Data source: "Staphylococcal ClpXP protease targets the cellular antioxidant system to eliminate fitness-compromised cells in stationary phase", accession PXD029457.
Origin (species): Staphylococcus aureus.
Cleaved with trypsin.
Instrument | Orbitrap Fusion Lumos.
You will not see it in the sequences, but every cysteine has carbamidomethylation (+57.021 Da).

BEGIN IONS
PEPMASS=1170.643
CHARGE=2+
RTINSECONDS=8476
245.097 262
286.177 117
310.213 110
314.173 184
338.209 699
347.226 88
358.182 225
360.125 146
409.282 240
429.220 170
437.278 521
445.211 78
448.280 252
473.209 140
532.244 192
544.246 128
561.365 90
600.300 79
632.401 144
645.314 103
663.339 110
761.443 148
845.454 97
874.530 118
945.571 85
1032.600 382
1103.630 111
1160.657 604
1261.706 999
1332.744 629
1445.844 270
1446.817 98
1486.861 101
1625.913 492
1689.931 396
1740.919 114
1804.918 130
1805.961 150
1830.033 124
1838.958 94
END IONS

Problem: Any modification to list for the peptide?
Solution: Yes. What should be reported: cyclisation to pyroglutamate on the N-terminus and oxidation on M8.

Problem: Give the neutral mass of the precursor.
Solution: 2339.271 Da. Working: subtract the proton mass 1.00728 from the m/z, then multiply by 2.

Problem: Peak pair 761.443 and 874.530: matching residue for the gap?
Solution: A residue mass of 113.084, that of leucine or isoleucine (L/I), matches the observed gap of 113.087.

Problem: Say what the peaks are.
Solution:
y3 +SLK: 347.226
y4 +T: 448.280
y5 +I: 561.365
y6 +A: 632.401
y7 +E: 761.443
y8 +I: 874.530
y9 +A: 945.571
y10 +S: 1032.600
y11 +A: 1103.630
y12 +G: 1160.657
y13 +T: 1261.706
y14 +A: 1332.744
y15 +L: 1445.844
y17 +PM(ox): 1689.931
y17(2+): 845.454
b3 +(pyro)-QII: 338.209
b4 +V: 437.278
y17-64: 1625.913
a3: 310.213
a4: 409.282
internal PM(ox): 245.097
internal LAT: 286.177
internal VVD: 314.173
internal PM(ox)L: 358.182
internal DPM(ox): 360.125
internal PM(ox)LA: 429.220
internal DPM(ox)L: 473.209

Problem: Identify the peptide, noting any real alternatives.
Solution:
1. (pyro)-QIIVVDPM(ox)LATGASAIEAITSLK - 99%

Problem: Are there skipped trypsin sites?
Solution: It has none.

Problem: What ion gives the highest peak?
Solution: That peak, m/z 1261.706, is y13: the last 13 residues (TGASAIEAITSLK), charge 1+.

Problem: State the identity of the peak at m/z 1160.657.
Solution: The ion observed at m/z 1160.657 is y12. It represents the last 12 residues (GASAIEAITSLK), charge 1+.